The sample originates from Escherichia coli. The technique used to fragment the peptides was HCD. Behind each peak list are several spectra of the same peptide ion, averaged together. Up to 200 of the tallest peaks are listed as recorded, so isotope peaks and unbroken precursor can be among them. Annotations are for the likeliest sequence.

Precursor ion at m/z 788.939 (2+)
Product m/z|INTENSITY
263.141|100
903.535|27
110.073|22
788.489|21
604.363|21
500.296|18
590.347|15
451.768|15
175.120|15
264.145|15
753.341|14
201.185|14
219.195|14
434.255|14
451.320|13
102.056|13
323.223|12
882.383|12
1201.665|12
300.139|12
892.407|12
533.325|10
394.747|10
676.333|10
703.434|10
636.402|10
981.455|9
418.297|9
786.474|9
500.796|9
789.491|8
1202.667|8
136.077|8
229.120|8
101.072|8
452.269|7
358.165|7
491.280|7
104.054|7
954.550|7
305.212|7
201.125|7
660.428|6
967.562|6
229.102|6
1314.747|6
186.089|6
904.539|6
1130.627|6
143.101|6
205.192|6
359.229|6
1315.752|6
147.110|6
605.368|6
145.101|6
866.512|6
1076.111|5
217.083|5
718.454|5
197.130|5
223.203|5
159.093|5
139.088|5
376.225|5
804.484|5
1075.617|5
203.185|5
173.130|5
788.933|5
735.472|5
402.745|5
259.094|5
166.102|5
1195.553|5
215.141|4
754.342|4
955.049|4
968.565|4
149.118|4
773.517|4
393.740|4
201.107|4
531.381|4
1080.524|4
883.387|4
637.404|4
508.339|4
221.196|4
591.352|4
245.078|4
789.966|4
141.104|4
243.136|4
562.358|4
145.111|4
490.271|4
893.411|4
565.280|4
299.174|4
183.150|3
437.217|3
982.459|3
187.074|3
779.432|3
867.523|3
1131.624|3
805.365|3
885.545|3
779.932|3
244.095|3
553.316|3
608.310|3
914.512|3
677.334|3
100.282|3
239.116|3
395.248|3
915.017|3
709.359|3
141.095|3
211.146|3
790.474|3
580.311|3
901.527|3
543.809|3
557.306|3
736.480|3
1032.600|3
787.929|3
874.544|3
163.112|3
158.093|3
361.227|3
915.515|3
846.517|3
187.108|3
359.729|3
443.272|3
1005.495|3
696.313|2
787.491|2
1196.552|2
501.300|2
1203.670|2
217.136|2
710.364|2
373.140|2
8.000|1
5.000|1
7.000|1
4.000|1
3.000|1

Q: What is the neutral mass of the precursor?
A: Computed: 1575.863 Da. Method: (m/z − 1.00728) × 2.

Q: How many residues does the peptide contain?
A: Residue count: 12.

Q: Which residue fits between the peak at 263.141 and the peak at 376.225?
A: Observed difference: 113.084. Matching residue: leucine or isoleucine (L/I). Residue mass: 113.084.

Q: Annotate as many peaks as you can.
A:
| m/z | ion |
|---|---|
| 263.141 | y2 |
| 376.225 | y3 |
| 434.255 | b1 |
| 533.325 | b2 |
| 604.363 | b3 |
| 1130.627 | b8 |
| 1201.665 | b9 |
| 1314.747 | b10 |
| 788.933 | prec^2+ |
| 299.174 | IAN internal |
| 300.139 | PMA internal |
| 102.056 | imm E |
| 104.054 | imm M |
| 305.212 | intact tag |
| 264.145 | y2 M+1 |
| 605.368 | b3 M+1 |
| 1131.624 | b8 M+1 |
| 1202.667 | b9 M+1 |
| 1203.670 | b9 M+2 |
| 1315.752 | b10 M+1 |

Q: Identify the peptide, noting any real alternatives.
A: (+304.21)-EVAIANPMALPF
Estimated probability: 99%

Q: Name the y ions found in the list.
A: y2 and y3.